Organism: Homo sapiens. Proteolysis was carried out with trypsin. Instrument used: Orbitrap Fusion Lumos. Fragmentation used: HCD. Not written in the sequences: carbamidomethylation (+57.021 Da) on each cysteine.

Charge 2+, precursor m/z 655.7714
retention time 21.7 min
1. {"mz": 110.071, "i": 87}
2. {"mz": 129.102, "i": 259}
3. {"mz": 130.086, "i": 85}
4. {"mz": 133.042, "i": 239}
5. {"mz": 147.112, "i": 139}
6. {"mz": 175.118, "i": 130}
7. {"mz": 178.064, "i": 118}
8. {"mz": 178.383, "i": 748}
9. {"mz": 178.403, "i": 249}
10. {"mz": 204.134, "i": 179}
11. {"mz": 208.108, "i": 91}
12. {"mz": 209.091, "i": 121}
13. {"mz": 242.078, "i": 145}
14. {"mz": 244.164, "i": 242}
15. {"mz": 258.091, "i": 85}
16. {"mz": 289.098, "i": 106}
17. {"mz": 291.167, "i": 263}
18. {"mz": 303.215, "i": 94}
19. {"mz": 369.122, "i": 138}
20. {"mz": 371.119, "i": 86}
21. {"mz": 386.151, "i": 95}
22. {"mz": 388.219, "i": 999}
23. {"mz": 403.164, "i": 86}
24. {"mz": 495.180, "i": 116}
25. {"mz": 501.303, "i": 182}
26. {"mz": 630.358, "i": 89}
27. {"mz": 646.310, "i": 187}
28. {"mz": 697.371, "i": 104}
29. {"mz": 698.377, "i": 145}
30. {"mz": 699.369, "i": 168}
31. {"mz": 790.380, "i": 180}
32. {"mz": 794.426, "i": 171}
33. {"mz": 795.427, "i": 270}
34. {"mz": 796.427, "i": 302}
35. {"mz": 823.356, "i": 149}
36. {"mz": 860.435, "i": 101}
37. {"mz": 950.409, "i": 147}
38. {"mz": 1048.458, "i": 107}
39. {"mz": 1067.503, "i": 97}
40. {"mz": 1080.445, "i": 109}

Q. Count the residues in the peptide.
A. 12 residues long.

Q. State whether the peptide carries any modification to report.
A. No, none.

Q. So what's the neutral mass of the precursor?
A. 1309.528 Da. Working: subtract the proton mass 1.00728 from the m/z, then multiply by 2.

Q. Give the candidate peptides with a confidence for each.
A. DGSTCCELPSGK
Reliability: firm, 99%

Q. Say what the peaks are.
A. 129.102 = y1-H2O+, 130.086 = y1-NH3+, 133.042 = immonium C(cam), 147.112 = y1+, 204.134 = y2+, 242.078 = b3-H2O+, 291.167 = y3+, 388.219 = y4+, 403.164 = int(CEL), 501.303 = y5+, 790.380 = y7+, 950.409 = y8+

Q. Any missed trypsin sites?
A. Count: 0.

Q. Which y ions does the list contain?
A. y1, y2, y3, y4, y5, y7 and y8.

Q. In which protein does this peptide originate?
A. Progranulin (GRN, P28799), residues 217 to 228.